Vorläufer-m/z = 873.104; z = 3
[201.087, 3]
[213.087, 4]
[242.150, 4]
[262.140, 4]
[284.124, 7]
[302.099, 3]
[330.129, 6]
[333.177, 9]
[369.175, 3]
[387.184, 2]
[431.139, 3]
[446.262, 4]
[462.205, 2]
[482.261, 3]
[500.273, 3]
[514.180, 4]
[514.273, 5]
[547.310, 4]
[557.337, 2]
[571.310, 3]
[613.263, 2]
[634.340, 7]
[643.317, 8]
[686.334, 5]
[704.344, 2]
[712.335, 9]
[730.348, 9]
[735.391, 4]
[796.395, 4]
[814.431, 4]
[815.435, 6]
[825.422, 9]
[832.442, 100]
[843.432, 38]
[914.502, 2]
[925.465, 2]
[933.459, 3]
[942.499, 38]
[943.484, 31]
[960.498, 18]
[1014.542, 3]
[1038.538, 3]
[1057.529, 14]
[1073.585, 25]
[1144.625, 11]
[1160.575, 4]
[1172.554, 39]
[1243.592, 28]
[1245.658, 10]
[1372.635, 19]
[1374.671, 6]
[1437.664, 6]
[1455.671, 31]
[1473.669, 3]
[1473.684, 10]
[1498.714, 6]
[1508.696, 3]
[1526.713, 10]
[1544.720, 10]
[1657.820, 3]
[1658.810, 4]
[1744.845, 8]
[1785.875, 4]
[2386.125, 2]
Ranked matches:
1. RGTAQESIVDDAETALQPTSTIADK (confidence 99%)
Molecular formula: C108H181N31O44; Calculated monoisotopic mass: 2616.2879 Da; Precursor neutral mass: 2616.290 Da; Stretches of unproven order: R1-Q5, D24-K25
Fragment ions:
m/z 832.44: y8
m/z 1172.55: b11
m/z 843.43: b8
m/z 942.50: b9
m/z 1455.67: b14-H2O
m/z 1243.59: b12
m/z 1073.59: y10
m/z 1372.64: b13
m/z 960.50: y9
m/z 1057.53: b10
m/z 1144.63: y11
m/z 1473.68: b14
m/z 1526.71: b15-H2O
m/z 1544.72: b15
m/z 333.18: y3
m/z 712.34: b7-H2O
m/z 825.42: b8-H2O
m/z 730.35: b7
m/z 643.32: b6
m/z 634.34: y6
m/z 330.13: int. VDD
m/z 815.44: a8
m/z 514.27: b5
m/z 242.15: int. LQ
m/z 735.39: y7
m/z 1785.88: b17
m/z 814.43: y8-H2O
m/z 547.31: y5
m/z 446.26: y4
m/z 262.14: y2
m/z 500.27: int. PTSTI
m/z 302.10: int. DDA
m/z 201.09: int. AE
m/z 431.14: int. DDAE
m/z 571.31: int. PTSTIA
m/z 914.50: a9

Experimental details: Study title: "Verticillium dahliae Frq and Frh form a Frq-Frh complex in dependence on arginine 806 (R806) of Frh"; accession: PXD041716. The sample is from Verticillium dahliae JR2. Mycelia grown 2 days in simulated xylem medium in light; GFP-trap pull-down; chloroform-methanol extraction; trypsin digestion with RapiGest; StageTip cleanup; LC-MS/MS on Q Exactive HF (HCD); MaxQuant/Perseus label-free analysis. The sample: strain: JR2; material: mycelium; medium: simulated xylem medium; time: 2 days; extract: GFP pull-down eluate. The peptides come from proteins digested with trypsin. The peptides were measured on Q Exactive HF. Fragment peaks have been charge-reduced to 1+ wherever their charge could be determined.